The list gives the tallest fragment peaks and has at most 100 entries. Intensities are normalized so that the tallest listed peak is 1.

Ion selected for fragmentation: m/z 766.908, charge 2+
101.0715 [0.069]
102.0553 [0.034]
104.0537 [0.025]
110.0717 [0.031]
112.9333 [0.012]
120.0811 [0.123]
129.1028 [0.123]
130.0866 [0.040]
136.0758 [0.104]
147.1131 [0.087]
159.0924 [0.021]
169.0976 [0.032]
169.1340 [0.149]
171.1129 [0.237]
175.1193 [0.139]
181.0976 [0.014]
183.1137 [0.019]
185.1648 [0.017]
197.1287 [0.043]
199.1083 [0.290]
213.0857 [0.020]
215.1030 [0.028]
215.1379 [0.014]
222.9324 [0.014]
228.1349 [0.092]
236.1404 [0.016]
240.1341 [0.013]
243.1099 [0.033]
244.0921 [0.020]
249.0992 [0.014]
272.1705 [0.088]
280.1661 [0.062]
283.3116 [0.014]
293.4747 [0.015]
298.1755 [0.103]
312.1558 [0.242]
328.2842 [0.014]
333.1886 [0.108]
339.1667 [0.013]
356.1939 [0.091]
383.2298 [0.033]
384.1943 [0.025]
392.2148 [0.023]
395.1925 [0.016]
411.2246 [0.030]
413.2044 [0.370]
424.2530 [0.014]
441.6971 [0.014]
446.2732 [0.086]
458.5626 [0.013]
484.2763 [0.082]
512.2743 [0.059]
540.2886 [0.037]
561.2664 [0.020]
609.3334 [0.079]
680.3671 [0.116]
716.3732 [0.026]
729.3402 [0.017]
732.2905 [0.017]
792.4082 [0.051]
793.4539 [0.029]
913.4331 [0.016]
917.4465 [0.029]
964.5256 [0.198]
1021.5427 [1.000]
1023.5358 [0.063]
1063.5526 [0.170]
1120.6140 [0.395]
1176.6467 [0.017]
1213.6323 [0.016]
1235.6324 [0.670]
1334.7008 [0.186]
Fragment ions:
y1 +R: 175.1193
y3 +GT: 333.1886
y4 +L: 446.2732
y5 +Y: 609.3334
y6 +A: 680.3671
y7 +L: 793.4539
y9 +GN: 964.5256
y10 +G: 1021.5427
y11 +V: 1120.6140
y12 +D: 1235.6324
y13 +V: 1334.7008
y14^2+ +P: 716.3732
b2 +TP: 199.1083
b3 +V: 298.1755
b4 +D: 413.2044
b5 +V: 512.2743
b2-H2O: 181.0976
b3-H2O: 280.1661
b4-H2O: 395.1925
a2: 171.1129
a5: 484.2763
PV-CO internal: 169.1340
PV internal: 197.1287
VD internal: 215.1030
NL internal: 228.1349
PVD internal: 312.1558
GNLA internal: 356.1939
PVDV internal: 411.2246
immonium Y: 136.0758
Possible peptides: {"TPVDVGGNLAYLGTR": "very strong, 99%"}
Chemical formula: C67H109N19O22
Monoisotopic mass: 1531.7995 Da
Explained intensity: 77%
Bond coverage: 12 of 14
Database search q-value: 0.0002
Source protein: Uncharacterized protein (Tb11.02.5080, Q384U8)
Neutral mass: 1531.801 Da
Residues the ladder does not order: G7-N8, G13-T14

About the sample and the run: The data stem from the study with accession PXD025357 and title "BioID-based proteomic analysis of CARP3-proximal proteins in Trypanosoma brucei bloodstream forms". Taxon: Trypanosoma brucei. The sample: material: cells; time: bloodstream form. Proteins were cut into peptides with trypsin. Instrument: Q Exactive. Processing: isotope clusters collapsed and converted to charge 1; other peaks left as measured.